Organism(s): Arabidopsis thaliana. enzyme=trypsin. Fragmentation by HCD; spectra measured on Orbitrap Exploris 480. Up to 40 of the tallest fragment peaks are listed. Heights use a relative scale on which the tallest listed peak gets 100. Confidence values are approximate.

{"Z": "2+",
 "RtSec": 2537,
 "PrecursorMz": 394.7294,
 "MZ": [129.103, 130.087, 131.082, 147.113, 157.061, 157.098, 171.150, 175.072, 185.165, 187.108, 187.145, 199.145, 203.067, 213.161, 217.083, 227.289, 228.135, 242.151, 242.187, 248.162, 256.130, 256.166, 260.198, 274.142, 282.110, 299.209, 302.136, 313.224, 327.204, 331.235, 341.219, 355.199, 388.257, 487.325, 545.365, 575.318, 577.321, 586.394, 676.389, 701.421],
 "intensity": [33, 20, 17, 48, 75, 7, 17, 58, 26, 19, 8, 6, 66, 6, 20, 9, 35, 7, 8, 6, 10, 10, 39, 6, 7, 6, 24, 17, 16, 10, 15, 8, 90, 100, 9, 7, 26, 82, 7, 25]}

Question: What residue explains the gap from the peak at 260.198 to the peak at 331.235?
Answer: The residue mass of alanine (A) is 71.037, which matches the gap of 71.037.

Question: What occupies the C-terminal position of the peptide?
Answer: K, lysine.

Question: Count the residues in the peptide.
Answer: It has 8 residues.

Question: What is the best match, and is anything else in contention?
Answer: SDVVGALK
Match confidence: 0.99

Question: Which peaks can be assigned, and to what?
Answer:
129.103 y1-H2O
130.087 y1-NH3
147.113 y1
157.098 internal VG
171.150 internal VV-CO
175.072 a2
199.145 internal VV
203.067 b2
228.135 internal VGA
242.151 internal GAL
242.187 y2-H2O
256.166 internal VVG
260.198 y2
274.142 a3
302.136 b3
313.224 y3-H2O
327.204 internal VVGA
331.235 y3
341.219 internal VGAL
388.257 y4
487.325 y5
586.394 y6
701.421 y7

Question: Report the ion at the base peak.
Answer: m/z 487.325 is identified as y5, representing the last 5 residues (VGALK), charge 1+.

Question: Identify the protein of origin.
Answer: AP-1 complex subunit mu-2 (AP1M2, O22715), residues 194 to 201 (not unique: other genes encoding it, 4).

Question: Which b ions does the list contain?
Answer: b2 and b3.

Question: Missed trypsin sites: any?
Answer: No, none.